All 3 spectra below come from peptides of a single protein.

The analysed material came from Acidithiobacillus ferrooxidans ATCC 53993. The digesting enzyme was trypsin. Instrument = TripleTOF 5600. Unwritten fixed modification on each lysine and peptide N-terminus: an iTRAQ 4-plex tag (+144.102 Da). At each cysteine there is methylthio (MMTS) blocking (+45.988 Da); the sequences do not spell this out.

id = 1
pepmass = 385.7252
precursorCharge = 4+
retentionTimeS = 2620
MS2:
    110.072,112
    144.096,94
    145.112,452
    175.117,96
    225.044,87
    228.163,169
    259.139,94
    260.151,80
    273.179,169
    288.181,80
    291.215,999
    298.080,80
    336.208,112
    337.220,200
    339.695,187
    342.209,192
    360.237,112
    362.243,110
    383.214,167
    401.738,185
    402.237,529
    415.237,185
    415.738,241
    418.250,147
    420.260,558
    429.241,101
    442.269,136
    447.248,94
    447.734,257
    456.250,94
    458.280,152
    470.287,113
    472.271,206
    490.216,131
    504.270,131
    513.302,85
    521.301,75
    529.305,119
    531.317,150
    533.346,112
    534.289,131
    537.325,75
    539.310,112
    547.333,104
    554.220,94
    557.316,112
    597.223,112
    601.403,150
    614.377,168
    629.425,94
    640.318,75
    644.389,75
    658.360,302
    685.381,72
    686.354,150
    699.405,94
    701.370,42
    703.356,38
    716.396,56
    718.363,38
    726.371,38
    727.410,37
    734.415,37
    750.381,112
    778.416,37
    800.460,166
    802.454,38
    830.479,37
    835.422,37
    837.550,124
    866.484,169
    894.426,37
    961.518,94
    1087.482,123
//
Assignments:
y1 291.215
y2 420.260
b5 2+ 447.734
b3 2+ 339.695
b4 2+ 383.214
b6 2+ 504.270
y3 533.346
Peptide: M[Oxidation]NKSELIEK, almost certain

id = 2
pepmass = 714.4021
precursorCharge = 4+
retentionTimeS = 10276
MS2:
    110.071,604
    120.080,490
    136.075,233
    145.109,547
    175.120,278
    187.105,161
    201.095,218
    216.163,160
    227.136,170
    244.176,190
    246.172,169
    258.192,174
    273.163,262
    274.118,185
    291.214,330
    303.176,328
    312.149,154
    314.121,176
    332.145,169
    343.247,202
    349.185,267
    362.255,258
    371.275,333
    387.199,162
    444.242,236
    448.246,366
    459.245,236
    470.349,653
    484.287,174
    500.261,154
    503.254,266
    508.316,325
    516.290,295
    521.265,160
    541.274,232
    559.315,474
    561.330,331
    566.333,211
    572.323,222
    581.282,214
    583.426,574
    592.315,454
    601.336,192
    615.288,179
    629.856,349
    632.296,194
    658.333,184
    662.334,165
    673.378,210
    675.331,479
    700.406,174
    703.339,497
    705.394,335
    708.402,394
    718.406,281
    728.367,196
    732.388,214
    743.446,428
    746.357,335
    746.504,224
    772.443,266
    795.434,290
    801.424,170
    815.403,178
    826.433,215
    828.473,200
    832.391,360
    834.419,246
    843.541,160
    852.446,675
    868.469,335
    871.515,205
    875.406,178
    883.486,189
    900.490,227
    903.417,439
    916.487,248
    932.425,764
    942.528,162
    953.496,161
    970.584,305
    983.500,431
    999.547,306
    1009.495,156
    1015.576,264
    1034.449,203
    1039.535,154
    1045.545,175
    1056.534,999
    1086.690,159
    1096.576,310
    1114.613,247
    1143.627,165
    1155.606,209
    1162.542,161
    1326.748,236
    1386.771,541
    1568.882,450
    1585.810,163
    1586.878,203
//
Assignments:
y10 1056.534
y8 852.446
intact tag 145.109
b11 1386.771
imm(F) 120.080
b4 559.315
b13-H2O 1568.882
b6 743.446
y6 708.402
y4 448.246
b10 2+ 629.856
y5 561.330
b7 2+ 508.316
y7 795.434
y1 175.120
y3 349.185
y11 1155.606
b13 1586.878
b2 343.247
b1 244.176
b8 1086.690
y9 2+ 500.261
y10-NH3 1039.535
Peptide: VVTDALKAGDQVTLVGFGSFLVSSR, almost certain

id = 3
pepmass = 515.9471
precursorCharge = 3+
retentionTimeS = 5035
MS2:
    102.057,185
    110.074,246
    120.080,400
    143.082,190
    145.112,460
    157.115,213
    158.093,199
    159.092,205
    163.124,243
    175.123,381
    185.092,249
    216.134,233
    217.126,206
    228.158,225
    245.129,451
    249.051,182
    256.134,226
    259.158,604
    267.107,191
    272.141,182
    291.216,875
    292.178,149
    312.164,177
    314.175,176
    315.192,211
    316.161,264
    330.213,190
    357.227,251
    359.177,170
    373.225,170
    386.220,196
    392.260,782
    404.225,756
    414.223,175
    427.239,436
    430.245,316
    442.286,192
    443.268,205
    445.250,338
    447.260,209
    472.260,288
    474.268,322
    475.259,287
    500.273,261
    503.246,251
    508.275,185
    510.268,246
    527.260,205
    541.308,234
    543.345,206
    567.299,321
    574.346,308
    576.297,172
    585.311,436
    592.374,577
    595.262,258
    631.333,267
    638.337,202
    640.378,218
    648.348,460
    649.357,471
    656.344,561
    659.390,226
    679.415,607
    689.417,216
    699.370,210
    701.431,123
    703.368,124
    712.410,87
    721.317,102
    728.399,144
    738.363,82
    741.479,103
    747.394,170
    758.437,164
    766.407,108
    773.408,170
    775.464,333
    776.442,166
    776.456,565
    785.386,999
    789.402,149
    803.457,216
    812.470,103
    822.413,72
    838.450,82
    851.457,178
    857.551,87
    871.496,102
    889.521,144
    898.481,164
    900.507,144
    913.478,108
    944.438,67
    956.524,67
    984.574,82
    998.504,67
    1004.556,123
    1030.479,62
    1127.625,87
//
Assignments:
b7 785.386
y4 404.225
y5 2+ 259.158
b6 656.344
y6 648.348
b3 427.239
b5 585.311
b5-H2O 567.299
y9-H2O 2+ 472.260
y6-NH3 631.333
y3-NH3 316.161
y5-NH3 500.273
prec-NH3 3+ 510.268
b6-H2O 638.337
y1-NH3 158.093
y4-H2O 386.220
prec 2+ 773.408
b8 898.481
Peptide: NPATGAEIMIAASR, almost certain

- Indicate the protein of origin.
  HU family DNA-binding protein (DN052_02410, A0A2W1K655).

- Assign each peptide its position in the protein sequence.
  MNKSELIEK (1-9), VVTDALKAGDQVTLVGFGSFLVSSR (31-55), NPATGAEIMIAASR (62-75).

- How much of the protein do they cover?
  Out of 90 residues, 48; that is 53%.